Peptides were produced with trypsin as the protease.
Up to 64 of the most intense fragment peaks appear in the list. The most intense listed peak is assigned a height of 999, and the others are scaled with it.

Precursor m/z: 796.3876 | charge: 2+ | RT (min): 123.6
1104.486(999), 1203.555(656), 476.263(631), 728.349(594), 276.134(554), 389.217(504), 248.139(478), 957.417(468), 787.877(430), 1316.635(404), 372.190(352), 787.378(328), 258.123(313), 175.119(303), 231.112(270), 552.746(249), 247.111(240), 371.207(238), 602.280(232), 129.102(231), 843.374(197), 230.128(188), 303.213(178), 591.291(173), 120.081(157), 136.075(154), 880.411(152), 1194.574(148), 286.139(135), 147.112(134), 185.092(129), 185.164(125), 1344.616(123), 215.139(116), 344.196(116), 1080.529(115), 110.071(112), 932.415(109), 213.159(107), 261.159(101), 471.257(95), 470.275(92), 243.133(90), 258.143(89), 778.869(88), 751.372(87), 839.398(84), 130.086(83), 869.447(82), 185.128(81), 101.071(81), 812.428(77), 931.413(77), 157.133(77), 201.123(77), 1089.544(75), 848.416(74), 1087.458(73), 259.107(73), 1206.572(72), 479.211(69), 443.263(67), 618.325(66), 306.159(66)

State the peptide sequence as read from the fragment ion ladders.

Precursor m/z 796.3876, charge 2+, neutral mass 1590.761 Da.

y ladder, starting at 19.018 for water plus a proton, read from the C-terminus:
y1 175.119: +156.101 = R
y2 306.159: +131.040 = M
y4 476.263: +170.104 = a gap (could be A + V, or G + L/I, in either order)
y5 591.291: +115.028 = D
y6 728.349: +137.058 = H
y7 843.374: +115.025 = D
y8 957.417: +114.043 = N
y9 1104.486: +147.069 = F
y10 1203.555: +99.069 = V
y11 1316.635: +113.080 = L/I
Subtract the last y ion from the whole peptide (MH+): 275.13 = a gap (could be F + Q, or K + M(+15.99), in either order)

b series, reading in from the N-terminus, initial value a proton (1.007):
b2 276.134: +275.127 = a gap (could be F + Q, or K + M(+15.99), in either order)
b3 389.217: +113.083 = L/I

Putting the steps together: <275.127>LVFNDHD<170.104>MR. This is not a full sequence. I and L are not distinguished.

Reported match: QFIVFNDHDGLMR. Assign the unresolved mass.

QF weighs 275.127, for the gap of 275.127.
GL weighs 170.106, for the gap of 170.104.
Calculated mass 1590.761 Da; observed 1590.761 Da.

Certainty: 99%
Peak annotations:
1104.486 y9
1203.555 y10
476.263 y4
728.349 y6
276.134 b2
389.217 b3
248.139 a2
957.417 y8
787.877 precursor-NH3 2+
1316.635 y11
372.190 b3-NH3
787.378 precursor-H2O 2+
258.123 b2-H2O
175.119 y1
552.746 y9 2+
371.207 b3-H2O
602.280 y10 2+
843.374 y7
591.291 y5
120.081 imm F
286.139 internal DGL
185.164 internal IV-CO
110.071 imm H
213.159 internal IV
261.159 internal FI
471.257 b4-NH3
470.275 b4-H2O
101.071 a1
1087.458 y9-NH3
259.107 b2-NH3
479.211 y8 2+
618.325 b5-NH3
306.159 y2